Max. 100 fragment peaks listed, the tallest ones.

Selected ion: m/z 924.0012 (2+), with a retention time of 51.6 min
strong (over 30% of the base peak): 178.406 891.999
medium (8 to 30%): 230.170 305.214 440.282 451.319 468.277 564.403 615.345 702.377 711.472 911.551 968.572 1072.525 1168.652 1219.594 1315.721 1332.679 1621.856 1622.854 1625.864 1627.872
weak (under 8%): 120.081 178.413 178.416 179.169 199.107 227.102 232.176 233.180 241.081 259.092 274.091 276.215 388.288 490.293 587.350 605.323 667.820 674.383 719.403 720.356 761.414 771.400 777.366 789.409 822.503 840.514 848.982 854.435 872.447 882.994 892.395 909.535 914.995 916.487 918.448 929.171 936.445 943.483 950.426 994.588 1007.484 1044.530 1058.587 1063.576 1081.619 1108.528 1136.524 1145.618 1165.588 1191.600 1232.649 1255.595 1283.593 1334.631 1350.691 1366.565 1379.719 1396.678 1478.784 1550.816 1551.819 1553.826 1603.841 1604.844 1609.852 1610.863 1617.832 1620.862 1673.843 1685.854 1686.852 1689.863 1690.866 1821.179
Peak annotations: 451.319 y(1) | 564.403 y(2) | 711.472 y(3) | 840.514 y(4) | 911.551 y(5) | 1058.587 y(6) | 1145.618 y(7) | 1232.649 y(8) | 1379.719 y(9) | 468.277 b(1) | 615.345 b(2) | 702.377 b(3) | 789.409 b(4) | 936.445 b(5) | 1007.484 b(6) | 1136.524 b(7) | 1283.593 b(8) | 1396.678 b(9) | 822.503 y(4)-H2O | 994.588 y(6)-CH4SO | 1081.619 y(7)-CH4SO | 1168.652 y(8)-CH4SO | 1315.721 y(9)-CH4SO | 771.400 b(4)-H2O | 872.447 b(5)-CH4SO | 943.483 b(6)-CH4SO | 1072.525 b(7)-CH4SO | 1219.594 b(8)-CH4SO | 1332.679 b(9)-CH4SO | 440.282 a(1) | 587.350 a(2) | 674.383 a(3) | 761.414 a(4) | 1108.528 a(7) | 1255.595 a(8) | 891.999 precursor-CH4SO^2 | 914.995 precursor-H2O^2 | 120.081 imm F | 305.214 intact tag
Peptide matches: {"(tmtpro)-YFSSM(ox)AEFLK(tmtpro)": "99%"}
Mods: a TMTpro tag on the N-terminus, oxidation on M5 and a TMTpro tag on K10; Chemical formula: C74[13C]14H133N13[15N]4O23S; Explained intensity: 62%; Species: Homo sapiens; Residues whose order the peaks leave open: none

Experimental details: The sample was prepared from Homo sapiens. Proteins were proteolysed with trypsin. Which instrument and fragmentation? Orbitrap Fusion Lumos and HCD.